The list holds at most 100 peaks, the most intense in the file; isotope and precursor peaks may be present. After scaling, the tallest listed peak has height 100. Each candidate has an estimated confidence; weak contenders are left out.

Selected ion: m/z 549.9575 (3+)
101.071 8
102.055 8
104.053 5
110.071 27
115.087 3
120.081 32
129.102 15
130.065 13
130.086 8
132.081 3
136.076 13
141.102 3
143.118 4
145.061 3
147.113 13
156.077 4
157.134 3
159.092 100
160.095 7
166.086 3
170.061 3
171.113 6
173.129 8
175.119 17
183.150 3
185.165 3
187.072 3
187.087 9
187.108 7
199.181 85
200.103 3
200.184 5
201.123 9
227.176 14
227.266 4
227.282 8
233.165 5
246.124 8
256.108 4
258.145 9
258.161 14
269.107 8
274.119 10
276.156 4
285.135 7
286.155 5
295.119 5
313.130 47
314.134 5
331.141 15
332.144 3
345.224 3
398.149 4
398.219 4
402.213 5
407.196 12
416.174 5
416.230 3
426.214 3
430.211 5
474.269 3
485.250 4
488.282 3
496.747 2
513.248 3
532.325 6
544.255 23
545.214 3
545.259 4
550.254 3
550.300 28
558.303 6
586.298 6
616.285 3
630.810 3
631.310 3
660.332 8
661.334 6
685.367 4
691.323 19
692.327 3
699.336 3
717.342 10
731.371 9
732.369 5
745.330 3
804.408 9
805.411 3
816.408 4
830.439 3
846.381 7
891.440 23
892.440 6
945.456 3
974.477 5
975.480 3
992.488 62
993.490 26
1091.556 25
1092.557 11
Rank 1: IIGSWVTSLFHMEK
Posterior probability: 99%
Formula: C77H118N18O20S
Calculated mass: 1646.8490 Da
Mass error: +1.0 ppm
Explained intensity: 74%
Bonds covered: 10 of 13
Marked peaks: 102.055 immonium E, 104.053 immonium M, 110.071 immonium H, 120.081 immonium F, 129.102 y1-H2O, 130.086 y1-NH3, 143.118 IG-CO internal, 145.061 GS internal, 147.113 y1, 159.092 immonium W, 160.095 immonium W isotope, 171.113 IG internal, 173.129 VT-CO internal, 199.181 a2, 200.184 a2 isotope, 201.123 VT internal, 227.176 b2, 246.124 SW-CO internal, 256.108 SW-H2O internal, 258.145 y2-H2O, 258.161 WV-CO internal, 269.107 HM internal, 274.119 SW internal, 276.156 y2, 285.135 FH internal, 286.155 WV internal, 313.130 GSW-H2O internal, 314.134 GSW-H2O internal isotope, 331.141 GSW internal, 332.144 GSW internal isotope, 398.149 HME internal, 398.219 LFH internal, 407.196 y3, 416.174 FHM internal, 430.211 GSWV internal, 485.250 SLFH internal, 496.747 y8^2+, 544.255 y4, 545.259 y4 isotope, 630.810 y10-NH3^2+, 631.310 y10-NH3^2+ isotope, 691.323 y5, 692.327 y5 isotope, 804.408 y6, 805.411 y6 isotope, 891.440 y7, 892.440 y7 isotope, 974.477 y8-H2O, 975.480 y8-H2O isotope, 992.488 y8, 993.490 y8 isotope, 1091.556 y9, 1092.557 y9 isotope

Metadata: Proteins were proteolysed with trypsin. Peptide fragmentation: HCD.